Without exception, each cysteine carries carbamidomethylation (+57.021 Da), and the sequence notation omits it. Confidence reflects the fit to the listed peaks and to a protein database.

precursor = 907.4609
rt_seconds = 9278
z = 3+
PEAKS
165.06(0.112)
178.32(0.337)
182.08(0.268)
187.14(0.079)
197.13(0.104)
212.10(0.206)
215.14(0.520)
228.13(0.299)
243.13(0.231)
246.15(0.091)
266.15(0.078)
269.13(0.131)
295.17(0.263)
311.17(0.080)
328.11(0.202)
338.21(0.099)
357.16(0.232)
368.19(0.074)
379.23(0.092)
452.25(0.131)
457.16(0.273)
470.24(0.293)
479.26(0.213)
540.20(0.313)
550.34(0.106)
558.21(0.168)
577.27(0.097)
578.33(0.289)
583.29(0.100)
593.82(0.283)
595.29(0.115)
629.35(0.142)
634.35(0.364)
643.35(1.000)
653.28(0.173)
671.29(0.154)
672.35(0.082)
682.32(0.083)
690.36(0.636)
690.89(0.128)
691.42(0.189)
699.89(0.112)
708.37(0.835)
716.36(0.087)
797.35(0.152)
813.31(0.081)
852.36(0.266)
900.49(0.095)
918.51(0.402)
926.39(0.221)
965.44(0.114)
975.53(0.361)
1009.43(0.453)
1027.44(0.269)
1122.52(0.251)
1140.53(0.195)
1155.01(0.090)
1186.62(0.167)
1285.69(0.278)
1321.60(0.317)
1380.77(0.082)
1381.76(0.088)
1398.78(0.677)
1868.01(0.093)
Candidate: ELQHSIPLGPNVLPVCLPDN(+0.98)ETLY isolated at M+1
How sure: good
Modified residues: deamidation on N20
Share of listed intensity explained: 70%
Protein match: Complement C1r subcomponent-like protein (C1RL, Q9NZP8)
Protein positions: 344-367
Residues the ladder does not order: E1-L2, Q3-S5, P7-L8, P10-N11, P14-L17, P18-T22
Fragment assignments: 182.08 y1, 295.17 y2, 852.36 y7, 1321.60 y11, 243.13 b2, 595.29 b5, 708.37 b6, 918.51 b8, 975.53 b9, 1186.62 b11, 593.82 b11^2, 1285.69 b12, 643.35 b12^2, 1398.78 b13, 699.89 b13^2, 1868.01 b17, 577.27 b5-H2O, 690.36 b6-H2O, 900.49 b8-H2O, 479.26 b9-H2O^2, 634.35 b12-H2O^2, 1380.77 b13-H2O, 1381.76 b13-NH3, 690.89 b13-H2O^2, 215.14 a2, 197.13 int(PV), 212.10 int(PN), 269.13 int(GPN), 311.17 int(PNV), 328.11 int(PDN(+0.98)), 357.16 int(PVC), 368.19 int(GPNV), 457.16 int(PDN(+0.98)E), 470.24 int(LPVC), 558.21 int(PDN(+0.98)ET), 578.33 int(PLGPNV), 671.29 int(PDN(+0.98)ETL), 682.32 int(PVCLPD)

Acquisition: Sample: Homo sapiens. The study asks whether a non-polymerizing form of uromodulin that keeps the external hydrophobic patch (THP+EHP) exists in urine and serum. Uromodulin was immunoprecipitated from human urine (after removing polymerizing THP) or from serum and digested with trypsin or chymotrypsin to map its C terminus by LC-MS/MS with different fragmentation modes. Conditions of this sample: method: Orbitrap Fusion Lumos, chymotrypsin digest, EThcD. The digesting enzyme was chymotrypsin. MS2 fragmentation method: HCD.